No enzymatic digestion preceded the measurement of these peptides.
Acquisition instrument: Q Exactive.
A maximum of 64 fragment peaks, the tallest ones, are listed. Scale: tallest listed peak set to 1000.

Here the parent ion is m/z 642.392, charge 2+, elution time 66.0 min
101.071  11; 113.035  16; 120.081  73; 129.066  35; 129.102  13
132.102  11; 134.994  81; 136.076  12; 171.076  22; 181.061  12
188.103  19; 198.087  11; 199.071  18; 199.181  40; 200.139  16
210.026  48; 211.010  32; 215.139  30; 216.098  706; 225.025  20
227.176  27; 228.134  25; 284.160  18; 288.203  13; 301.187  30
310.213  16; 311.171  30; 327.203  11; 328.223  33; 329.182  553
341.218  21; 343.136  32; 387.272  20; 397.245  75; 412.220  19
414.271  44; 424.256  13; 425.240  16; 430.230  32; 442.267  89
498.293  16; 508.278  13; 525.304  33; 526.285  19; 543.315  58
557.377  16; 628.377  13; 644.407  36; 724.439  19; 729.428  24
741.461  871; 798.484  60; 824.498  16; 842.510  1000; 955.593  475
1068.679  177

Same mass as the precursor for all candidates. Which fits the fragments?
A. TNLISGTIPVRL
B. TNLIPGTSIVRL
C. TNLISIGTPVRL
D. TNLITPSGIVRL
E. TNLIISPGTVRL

Candidate D, TNLITPSGIVRL.

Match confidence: very high, 99%
Fragment ions:
y1: 132.10
y2: 288.20
y3: 387.27
y5: 557.38
y6: 644.41
y7: 741.46
y8: 842.51
y9: 955.59
y10: 1068.68
b2: 216.10
b3: 329.18
b4: 442.27
b5: 543.32
y7-17: 724.44
y8-18: 824.50
b2-18: 198.09
b2-17: 199.07
b3-18: 311.17
b4-18: 424.26
b4-17: 425.24
b5-18: 525.30
b5-17: 526.29
a2: 188.10
a3: 301.19
a4: 414.27
int LI-28: 199.18
int NL-28: 200.14
int IT: 215.14
int LI: 227.18
int NL: 228.13
int LIT-18: 310.21
int LIT: 328.22
int NLI: 341.22